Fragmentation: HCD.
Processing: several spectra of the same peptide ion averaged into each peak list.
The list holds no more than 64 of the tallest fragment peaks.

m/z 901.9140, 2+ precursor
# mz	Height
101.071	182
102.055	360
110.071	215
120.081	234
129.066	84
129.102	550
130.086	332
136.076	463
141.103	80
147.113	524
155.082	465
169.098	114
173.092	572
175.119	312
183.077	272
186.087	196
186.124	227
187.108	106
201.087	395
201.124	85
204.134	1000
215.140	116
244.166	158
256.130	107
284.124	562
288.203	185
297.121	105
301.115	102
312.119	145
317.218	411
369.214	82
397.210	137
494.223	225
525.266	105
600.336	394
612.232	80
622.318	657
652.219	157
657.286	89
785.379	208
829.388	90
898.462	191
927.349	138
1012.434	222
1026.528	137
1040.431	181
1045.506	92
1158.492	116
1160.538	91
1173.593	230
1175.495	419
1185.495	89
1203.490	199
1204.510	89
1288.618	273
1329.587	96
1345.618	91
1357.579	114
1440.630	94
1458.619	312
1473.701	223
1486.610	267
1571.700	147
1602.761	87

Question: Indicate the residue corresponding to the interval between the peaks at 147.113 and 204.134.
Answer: Delta = 57.021; match: glycine (G) (residue mass 57.021).

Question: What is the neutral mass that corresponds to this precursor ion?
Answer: Result 1801.813 Da; calc: (m/z − 1.00728) × 2.

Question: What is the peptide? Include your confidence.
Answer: {"EAEGQDFQLYPGELGK and a sodium ion in place of a proton (+21.982 Da), position not fixed by the fragments": 0.99}

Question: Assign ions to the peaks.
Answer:
m/z 101.071: immonium Q
m/z 102.055: a1
m/z 120.081: immonium F
m/z 129.102: y1-H2O
m/z 130.086: y1-NH3
m/z 136.076: immonium Y
m/z 147.113: y1
m/z 155.082: int PG
m/z 173.092: a2
m/z 183.077: b2-H2O
m/z 186.087: int GQ
m/z 186.124: y2-H2O
m/z 187.108: y2-NH3
m/z 201.087: b2
m/z 204.134: y2
m/z 284.124: int PGE
m/z 312.119: b3-H2O
m/z 317.218: y3
m/z 397.210: int PGEL
m/z 600.336: y6
m/z 652.219: b6
m/z 927.349: b8
m/z 1012.434: a9
m/z 1040.431: b9
m/z 1175.495: a10
m/z 1203.490: b10
m/z 1204.510: b10 iso1
m/z 1288.618: y11
m/z 1329.587: a12
m/z 1357.579: b12
m/z 1458.619: a13
m/z 1473.701: y13
m/z 1486.610: b13

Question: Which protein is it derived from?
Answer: Probable Fe(2+)-trafficking protein (yggX, P0A8P3), residues 13 to 28.

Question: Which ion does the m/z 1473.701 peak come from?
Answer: m/z 1473.701, ion y13, the last 13 residues (GQDFQLYPGELGK), charge 1+.